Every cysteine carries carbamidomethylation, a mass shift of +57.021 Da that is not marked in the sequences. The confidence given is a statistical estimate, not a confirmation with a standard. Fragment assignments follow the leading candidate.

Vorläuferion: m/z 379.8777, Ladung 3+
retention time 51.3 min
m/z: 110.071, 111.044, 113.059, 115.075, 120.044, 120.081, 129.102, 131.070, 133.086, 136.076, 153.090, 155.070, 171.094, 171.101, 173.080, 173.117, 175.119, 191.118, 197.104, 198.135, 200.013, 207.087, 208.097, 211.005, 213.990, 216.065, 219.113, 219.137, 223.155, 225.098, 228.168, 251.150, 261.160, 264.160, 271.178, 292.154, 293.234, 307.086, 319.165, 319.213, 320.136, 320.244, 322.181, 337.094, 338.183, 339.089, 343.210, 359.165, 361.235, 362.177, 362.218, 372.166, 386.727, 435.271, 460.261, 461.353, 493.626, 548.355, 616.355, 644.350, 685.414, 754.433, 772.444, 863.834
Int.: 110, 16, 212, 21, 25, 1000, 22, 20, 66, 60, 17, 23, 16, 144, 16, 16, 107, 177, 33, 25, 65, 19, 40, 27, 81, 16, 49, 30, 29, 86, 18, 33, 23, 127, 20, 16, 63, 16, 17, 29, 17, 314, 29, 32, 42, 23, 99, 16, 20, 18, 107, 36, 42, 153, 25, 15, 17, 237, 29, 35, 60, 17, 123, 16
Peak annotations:
175.119 → y1
435.271 → y3
548.355 → y4
685.414 → y5
343.210 → y5^2+
772.444 → y6
386.727 → y6^2+
460.261 → y7^2+
219.113 → b2
271.178 → y2-NH3
754.433 → y6-H2O
191.118 → a2
338.183 → a3
197.104 → internal SH-CO
207.087 → internal SH-H2O
223.155 → internal HL-CO
225.098 → internal SH
251.150 → internal HL
261.160 → internal LF
372.166 → internal FSH
110.071 → H immonium
120.081 → F immonium
Potential peptides: {"FAFSHLFLR": "high"}
Mods: none; Formula: C57H80N14O11; Monoisotopic mass: 1136.6131 Da; Precursor error: -1.6 ppm; Cleavages seen: 6 of 8; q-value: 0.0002; Protein: SD02261p (Trpml, Q9VW35); Protein positions: 153-161; Protein's organism: Drosophila melanogaster

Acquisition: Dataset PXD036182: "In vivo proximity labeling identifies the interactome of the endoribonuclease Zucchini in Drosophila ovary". Source species: Drosophila melanogaster. Recorded for this sample: material: ovary; extract: streptavidin-enriched biotinylated peptides. The enzyme used for digestion was trypsin. Note that the data were acquired on Orbitrap Eclipse with HCD fragmentation.